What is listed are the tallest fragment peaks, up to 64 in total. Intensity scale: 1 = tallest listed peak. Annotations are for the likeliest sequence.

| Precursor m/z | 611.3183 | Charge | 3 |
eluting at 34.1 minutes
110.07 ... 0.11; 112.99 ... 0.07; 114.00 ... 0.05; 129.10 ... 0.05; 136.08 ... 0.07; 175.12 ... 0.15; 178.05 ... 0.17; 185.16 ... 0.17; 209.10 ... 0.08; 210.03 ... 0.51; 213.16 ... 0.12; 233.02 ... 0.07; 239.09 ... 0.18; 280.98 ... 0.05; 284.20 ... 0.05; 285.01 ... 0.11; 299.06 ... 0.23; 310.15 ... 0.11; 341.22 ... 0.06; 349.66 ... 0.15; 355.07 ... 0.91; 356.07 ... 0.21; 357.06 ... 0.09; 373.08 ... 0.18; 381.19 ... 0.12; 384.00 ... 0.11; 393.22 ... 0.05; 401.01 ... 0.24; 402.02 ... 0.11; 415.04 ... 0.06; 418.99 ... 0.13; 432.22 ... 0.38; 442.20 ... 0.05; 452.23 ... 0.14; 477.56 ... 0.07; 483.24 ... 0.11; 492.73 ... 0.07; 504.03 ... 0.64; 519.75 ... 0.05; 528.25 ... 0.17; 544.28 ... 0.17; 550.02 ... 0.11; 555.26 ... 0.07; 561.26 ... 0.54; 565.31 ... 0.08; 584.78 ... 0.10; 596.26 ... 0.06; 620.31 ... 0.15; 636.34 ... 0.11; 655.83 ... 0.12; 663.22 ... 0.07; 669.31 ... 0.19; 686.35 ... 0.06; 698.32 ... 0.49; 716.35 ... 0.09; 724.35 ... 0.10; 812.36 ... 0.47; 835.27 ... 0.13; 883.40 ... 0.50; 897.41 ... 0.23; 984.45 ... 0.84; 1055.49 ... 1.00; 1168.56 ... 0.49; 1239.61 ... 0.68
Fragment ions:
* 175.12 = y(1) +R
* 432.22 = y(4) +AAD
* 561.26 = y(5) +E
* 698.32 = y(6) +H
* 349.66 = y(6)(2+)
* 812.36 = y(7) +N
* 883.40 = y(8) +A
* 442.20 = y(8)(2+)
* 984.45 = y(9) +T
* 492.73 = y(9)(2+)
* 1055.49 = y(10) +A
* 528.25 = y(10)(2+)
* 1168.56 = y(11) +L
* 584.78 = y(11)(2+)
* 1239.61 = y(12) +A
* 620.31 = y(12)(2+)
* 655.83 = y(13)(2+) +A
* 724.35 = y(14)(2+) +H
* 213.16 = b(2) +LV
* 284.20 = b(3) +A
* 636.34 = b(13)(2+)
* 185.16 = a(2)
* 209.10 = int. HA
* 310.15 = int. ATH
* 381.19 = int. ATHA
* 393.22 = int. HAAL
* 110.07 = H immonium
Candidate: LVATHAALATANHEAADR
P(correct): 99%
Mods: none
Formula: C77H126N26O26
Error: -0.3 ppm
Matched intensity: 55%
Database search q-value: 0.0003
Measured neutral mass: 1830.933 Da
Order not fixed by the main ion series: L1-V2, A15-D17

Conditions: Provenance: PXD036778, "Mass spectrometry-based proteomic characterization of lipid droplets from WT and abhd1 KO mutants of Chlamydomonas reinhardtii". The sample originates from Chlamydomonas reinhardtii. Sample conditions: material: isolated lipid droplets; treatment: nitrogen starvation; genotype: wild type. enzyme=trypsin. Acquisition instrument: Q Exactive HF.